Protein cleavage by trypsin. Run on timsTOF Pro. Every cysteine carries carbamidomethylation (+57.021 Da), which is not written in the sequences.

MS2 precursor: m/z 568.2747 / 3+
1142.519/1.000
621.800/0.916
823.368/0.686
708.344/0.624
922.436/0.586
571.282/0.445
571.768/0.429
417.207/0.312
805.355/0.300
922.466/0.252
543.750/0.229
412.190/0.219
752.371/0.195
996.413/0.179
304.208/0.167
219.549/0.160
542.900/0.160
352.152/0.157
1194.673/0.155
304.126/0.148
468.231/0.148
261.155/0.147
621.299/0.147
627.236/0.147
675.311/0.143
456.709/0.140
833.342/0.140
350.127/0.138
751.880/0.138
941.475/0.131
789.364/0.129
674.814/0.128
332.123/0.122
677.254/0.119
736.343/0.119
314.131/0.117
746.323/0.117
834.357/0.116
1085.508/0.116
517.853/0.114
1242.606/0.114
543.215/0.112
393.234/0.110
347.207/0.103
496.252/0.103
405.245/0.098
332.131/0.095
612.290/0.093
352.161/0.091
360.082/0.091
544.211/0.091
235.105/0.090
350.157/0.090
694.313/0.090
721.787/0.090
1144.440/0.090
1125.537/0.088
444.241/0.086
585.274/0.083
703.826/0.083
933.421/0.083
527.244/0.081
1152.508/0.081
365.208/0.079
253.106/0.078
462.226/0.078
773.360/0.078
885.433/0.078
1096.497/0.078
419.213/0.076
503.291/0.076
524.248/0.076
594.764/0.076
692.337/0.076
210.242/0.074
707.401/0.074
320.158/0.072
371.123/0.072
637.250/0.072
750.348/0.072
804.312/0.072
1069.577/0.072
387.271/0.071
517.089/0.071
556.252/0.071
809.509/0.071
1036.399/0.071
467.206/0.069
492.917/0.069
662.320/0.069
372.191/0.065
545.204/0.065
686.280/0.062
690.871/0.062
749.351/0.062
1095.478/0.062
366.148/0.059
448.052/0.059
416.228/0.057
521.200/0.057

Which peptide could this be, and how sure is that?
1. SNFLVGYVDHNFYK (0.99)

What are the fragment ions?
int. VGY 320.158, b3-NH3 332.123, int. VDH 352.161, y6 2+ 412.190, b4 462.226, y4 571.282, y9 2+ 571.768, y10-H2O 2+ 612.290, y10 2+ 621.299, y5 708.344, y6-H2O 805.355, y6 823.368, y7 922.436, y8 1085.508, y9 1142.519

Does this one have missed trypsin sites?
Count: 0.

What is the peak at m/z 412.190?
The peak at m/z 412.190 comes from y6 2+, that is, the last 6 residues (DHNFYK), charge 2+.

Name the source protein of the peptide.
Apolipoprotein M (LOC116050960, A0A8D0AEG5, Sander lucioperca), residues 45 to 58.

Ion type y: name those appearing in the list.
y4, y5, y6, y7, y8, y9 and y10.